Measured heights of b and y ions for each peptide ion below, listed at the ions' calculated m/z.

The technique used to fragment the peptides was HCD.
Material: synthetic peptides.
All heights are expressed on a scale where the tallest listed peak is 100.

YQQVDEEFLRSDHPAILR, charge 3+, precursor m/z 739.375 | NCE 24
175.119 : 1 y1;
292.129 : 39 b2;
353.722 : 2 y6^2;
420.188 : 11 b3;
519.256 : 6 b4;
569.377 : 8 y5;
589.344 : 1 y10^2;
634.283 : 1 b5;
662.878 : 4 y11^2;
706.436 : 7 y6;
727.399 : 5 y12^2;
763.326 : 1 b6;
791.920 : 6 y13^2;
824.374 : 5 b13^2;
849.434 : 27 y14^2;
898.968 : 33 y15^2;
962.997 : 100 y16^2;
1027.027 : 3 y17^2

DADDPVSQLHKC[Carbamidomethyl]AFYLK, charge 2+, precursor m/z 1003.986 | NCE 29
147.113 : 7 y1;
187.071 : 7 b2;
260.197 : 10 y2;
302.098 : 7 b3;
417.125 : 14 b4;
423.260 : 12 y3;
514.178 : 9 b5;
570.329 : 5 y4;
613.246 : 8 b6;
641.366 : 5 y5;
697.866 : 11 y11^2;
700.278 : 3 b7;
719.325 : 2 b13^2;
747.400 : 2 y12^2;
792.859 : 4 b14^2;
795.927 : 100 y13^2;
801.396 : 11 y6;
828.337 : 3 b8;
853.440 : 21 y14^2;
874.391 : 13 b15^2;
910.954 : 4 y15^2;
929.491 : 11 y7;
930.933 : 11 b16^2;
941.421 : 5 b9;
946.472 : 14 y16^2;
1066.550 : 17 y8;
1078.480 : 4 b10;
1179.634 : 7 y9;
1206.575 : 3 b11;
1394.725 : 7 y11

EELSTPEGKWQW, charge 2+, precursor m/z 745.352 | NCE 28
205.097 : 16 y1;
259.092 : 61 b2;
333.156 : 6 y2;
372.177 : 19 b3;
459.209 : 6 b4;
465.727 : 17 y7^2;
516.251 : 6 y8^2;
519.235 : 4 y3;
560.256 : 4 b5;
579.277 : 1 b10^2;
616.309 : 2 y10^2;
643.307 : 2 b11^2;
647.330 : 3 y4;
704.352 : 13 y5;
833.394 : 4 y6;
843.373 : 1 b8;
930.447 : 100 y7;
971.468 : 2 b9;
1031.495 : 16 y8;
1118.526 : 16 y9;
1157.547 : 6 b10;
1231.611 : 6 y10;
1285.606 : 7 b11

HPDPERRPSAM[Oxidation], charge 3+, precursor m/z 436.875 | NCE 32
166.053 : 7 y1;
235.119 : 8 b2;
350.146 : 18 b3;
367.192 : 8 y6^2;
480.240 : 100 y8^2;
577.276 : 14 y5;
586.280 : 61 y10^2

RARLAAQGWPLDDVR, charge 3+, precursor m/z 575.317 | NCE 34
175.119 : 27 y1;
192.627 : 3 b3^2;
274.187 : 100 y2;
284.688 : 1 b5^2;
320.206 : 1 b6^2;
357.693 : 7 y6^2;
384.235 : 3 b7^2;
389.214 : 8 y3;
412.746 : 8 b8^2;
504.241 : 4 y4;
505.786 : 15 b9^2;
554.312 : 4 b10^2;
610.854 : 3 b11^2;
617.325 : 4 y5;
668.368 : 19 b12^2;
714.378 : 22 y6;
725.881 : 86 b13^2;
784.421 : 2 y14^2;
824.485 : 2 b8;
900.457 : 1 y7;
957.479 : 3 y8;
1010.564 : 1 b9

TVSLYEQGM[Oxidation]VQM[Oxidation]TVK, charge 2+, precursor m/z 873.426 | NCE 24
147.113 : 29 y1;
201.123 : 41 b2;
246.181 : 9 y2;
288.155 : 35 b3;
347.229 : 23 y3;
401.239 : 28 b4;
494.264 : 33 y4;
527.257 : 4 y9^2;
564.303 : 22 b5;
591.778 : 5 y10^2;
622.323 : 39 y5;
673.310 : 51 y11^2;
693.345 : 16 b6;
721.391 : 24 y6;
729.852 : 24 y12^2;
773.368 : 59 y13^2;
821.404 : 13 b7;
868.427 : 17 y7;
878.425 : 6 b8;
925.448 : 100 y8;
1025.461 : 6 b9;
1053.507 : 60 y9;
1124.529 : 11 b10;
1182.549 : 89 y10;
1252.588 : 6 b11;
1345.613 : 66 y11;
1399.623 : 6 b12;
1458.697 : 6 y12;
1500.671 : 4 b13;
1545.729 : 16 y13

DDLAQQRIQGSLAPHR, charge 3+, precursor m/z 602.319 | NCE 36
175.119 : 26 y1;
205.119 : 4 y3^2;
231.061 : 26 b2;
240.638 : 1 y4^2;
312.178 : 2 y2;
344.145 : 25 b3;
409.231 : 25 y3;
414.204 : 1 b7^2;
415.182 : 6 b4;
480.268 : 14 y4;
567.828 : 13 y10^2;
593.352 : 8 y5;
631.857 : 33 y11^2;
680.384 : 5 y6;
695.887 : 68 y12^2;
731.405 : 100 y13^2;
737.405 : 26 y7;
787.947 : 18 y14^2;
827.401 : 5 b7;
865.464 : 13 y8;
940.485 : 4 b8;
978.548 : 7 y9;
1212.597 : 1 b11

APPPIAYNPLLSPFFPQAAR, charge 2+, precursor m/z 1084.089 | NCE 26
169.097 : 29 b2;
175.119 : 3 y1;
246.156 : 2 y2;
266.150 : 12 b3;
317.193 : 1 y3;
363.203 : 2 b4;
445.252 : 1 y4;
476.287 : 15 b5;
542.305 : 21 y5;
547.324 : 16 b6;
672.377 : 1 y12^2;
689.373 : 3 y6;
710.387 : 13 b7;
824.430 : 21 b8;
836.441 : 1 y7;
921.483 : 1 b9;
933.494 : 23 y8;
951.517 : 2 y17^2;
1000.044 : 100 y18^2;
1020.526 : 26 y9;
1034.567 : 3 b10;
1048.570 : 42 y19^2;
1133.610 : 7 y10;
1147.651 : 8 b11;
1234.683 : 6 b12;
1246.694 : 2 y11;
1343.747 : 35 y12;
1457.790 : 14 y13;
1478.804 : 1 b14;
1620.853 : 11 y14;
1625.873 : 2 b15;
1691.890 : 6 y15;
1804.974 : 1 y16;
1902.027 : 8 y17;
1993.058 : 1 b19;
1999.080 : 16 y18